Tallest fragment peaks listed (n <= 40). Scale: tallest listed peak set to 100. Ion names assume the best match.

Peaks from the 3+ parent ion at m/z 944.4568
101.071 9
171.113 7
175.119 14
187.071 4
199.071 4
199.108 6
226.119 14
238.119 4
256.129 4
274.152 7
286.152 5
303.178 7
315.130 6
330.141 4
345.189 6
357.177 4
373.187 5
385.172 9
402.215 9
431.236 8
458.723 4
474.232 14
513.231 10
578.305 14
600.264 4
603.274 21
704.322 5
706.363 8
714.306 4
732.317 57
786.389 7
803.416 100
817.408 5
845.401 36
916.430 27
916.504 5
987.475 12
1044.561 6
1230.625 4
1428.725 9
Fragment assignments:
175.119 y1 +R
303.178 y2 +Q
431.236 y3 +Q
578.305 y4 +F
706.363 y5 +Q
803.416 y6 +P
402.215 y6²⁺
916.504 y7 +I
1044.561 y8 +Q
1230.625 y10 +GE
1428.725 y12 +PT
274.152 b1 +[iTRAQ4plex]-E
345.189 b2 +A
474.232 b3 +E
603.274 b4 +E
732.317 b5 +E
845.401 b6 +L
916.430 b7 +A
987.475 b8 +A
286.152 y2-NH3
786.389 y6-NH3
714.306 b5-H2O
704.322 a5
817.408 a6
171.113 PT-CO internal
187.071 GE internal
199.108 PT internal
226.119 PQ internal
238.119 PTG-H2O internal
256.129 PTG internal
315.130 GEQ internal
330.141 SGGQ internal
373.187 PQF internal
385.172 PTGE internal
513.231 PTGEQ internal
101.071 imm. Q
Call: [iTRAQ4plex]-EAEEELAASGGQSPTGEQIPQFQQR (confidence 0.99)
Modified residues: an iTRAQ 4-plex tag on the N-terminus
Formula: C116[13C]3H187N34[15N]O45
Explained intensity: 97%
Bonds covered: 18 of 24
Source protein: Microtubule-actin cross-linking factor 1, isoforms 6/7 (Macf1, Q69ZZ9)
Precursor neutral mass: 2830.349 Da
Residues the ladder does not order: S9-S13, P14-T15, G16-E17

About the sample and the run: The material is from Mus musculus. Sample conditions: material: primary astrocytes; extract: singly phosphorylated peptides; fraction: 2. Proteins were cut into peptides with trypsin. Acquired on Q Exactive.